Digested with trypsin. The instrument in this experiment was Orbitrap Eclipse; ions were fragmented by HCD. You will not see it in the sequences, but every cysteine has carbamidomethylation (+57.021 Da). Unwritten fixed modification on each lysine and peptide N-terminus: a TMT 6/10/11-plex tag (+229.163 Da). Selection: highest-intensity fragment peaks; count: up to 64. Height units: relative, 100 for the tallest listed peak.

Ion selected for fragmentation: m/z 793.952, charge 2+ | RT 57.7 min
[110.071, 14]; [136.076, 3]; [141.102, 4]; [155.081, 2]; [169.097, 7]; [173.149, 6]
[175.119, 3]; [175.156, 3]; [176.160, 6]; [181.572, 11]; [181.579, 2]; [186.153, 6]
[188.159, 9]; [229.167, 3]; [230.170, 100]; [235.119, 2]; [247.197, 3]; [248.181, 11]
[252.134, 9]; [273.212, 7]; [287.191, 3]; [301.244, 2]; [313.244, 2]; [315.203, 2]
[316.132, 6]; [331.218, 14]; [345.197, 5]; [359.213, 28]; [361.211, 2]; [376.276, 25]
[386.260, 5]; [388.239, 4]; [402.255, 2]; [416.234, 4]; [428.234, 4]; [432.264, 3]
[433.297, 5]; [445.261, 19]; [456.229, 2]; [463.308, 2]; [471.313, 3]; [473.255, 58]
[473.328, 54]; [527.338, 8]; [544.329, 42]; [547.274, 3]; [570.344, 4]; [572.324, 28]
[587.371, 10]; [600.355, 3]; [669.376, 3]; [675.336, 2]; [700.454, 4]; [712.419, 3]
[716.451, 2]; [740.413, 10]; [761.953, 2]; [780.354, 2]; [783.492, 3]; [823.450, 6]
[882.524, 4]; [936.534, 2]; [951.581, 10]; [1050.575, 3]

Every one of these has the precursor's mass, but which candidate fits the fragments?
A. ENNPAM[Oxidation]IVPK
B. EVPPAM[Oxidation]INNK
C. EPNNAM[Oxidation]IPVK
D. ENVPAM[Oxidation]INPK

D, namely ENVPAM[Oxidation]INPK. Matched ions (b and y): 4 for A, 2 for B, 2 for C and 9 for D.

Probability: 0.99
Identified fragments:
ion	m/z
cleaved tag	230.170
b2	473.255
y2	473.328
a3	544.329
b1	359.213
b3	572.324
y1	376.276
a2	445.261
a1	331.218
b5	740.413
y3	587.371
y7-CH4SO	951.581
int PA	169.097
b6-CH4SO	823.450
int PAM[Oxidation]	316.132
y4	700.454
int PA-CO	141.102
y3-NH3	570.344
a5	712.419
y5-CH4SO	783.492
b4	669.376
b8-CH4SO	1050.575
precursor-CH4SO++	761.953
b2-NH3	456.229
b7-CH4SO	936.534